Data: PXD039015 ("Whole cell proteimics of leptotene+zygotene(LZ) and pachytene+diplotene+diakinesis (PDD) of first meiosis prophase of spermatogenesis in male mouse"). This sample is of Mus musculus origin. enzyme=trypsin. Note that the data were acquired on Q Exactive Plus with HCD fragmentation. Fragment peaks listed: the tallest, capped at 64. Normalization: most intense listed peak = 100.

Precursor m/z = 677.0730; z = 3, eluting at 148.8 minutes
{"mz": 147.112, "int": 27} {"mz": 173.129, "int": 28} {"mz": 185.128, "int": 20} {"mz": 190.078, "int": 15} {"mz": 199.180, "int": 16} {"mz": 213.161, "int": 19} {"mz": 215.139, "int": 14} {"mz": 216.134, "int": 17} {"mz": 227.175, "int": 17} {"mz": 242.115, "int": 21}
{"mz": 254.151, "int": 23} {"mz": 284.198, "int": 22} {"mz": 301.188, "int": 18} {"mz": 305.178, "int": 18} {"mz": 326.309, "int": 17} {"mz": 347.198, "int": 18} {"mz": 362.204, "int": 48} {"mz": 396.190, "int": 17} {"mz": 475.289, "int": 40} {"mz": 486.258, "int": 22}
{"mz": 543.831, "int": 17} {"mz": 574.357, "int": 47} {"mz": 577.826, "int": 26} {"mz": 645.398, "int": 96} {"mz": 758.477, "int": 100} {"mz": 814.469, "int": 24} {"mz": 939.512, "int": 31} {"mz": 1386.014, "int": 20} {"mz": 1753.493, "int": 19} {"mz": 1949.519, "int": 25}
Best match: GTIDVSKLVTGTVLAVLGSAK
Estimated confidence: 0.90
PTMs: none
Monoisotopic mass: 2028.1831 Da
Cleavages seen: 9 of 20
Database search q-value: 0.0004
Precursor neutral mass: 2028.197 Da
Explained peaks: 147.11: y1; 185.13: internal LA; 213.16: internal LV; 215.14: internal TI; 216.13: internal SK; 254.15: b3-H2O; 284.20: internal VLA; 305.18: y3; 362.20: y4; 475.29: y5; 486.26: b5; 574.36: y6; 577.83: b12-H2O²⁺; 645.40: y7; 758.48: y8; 814.47: b8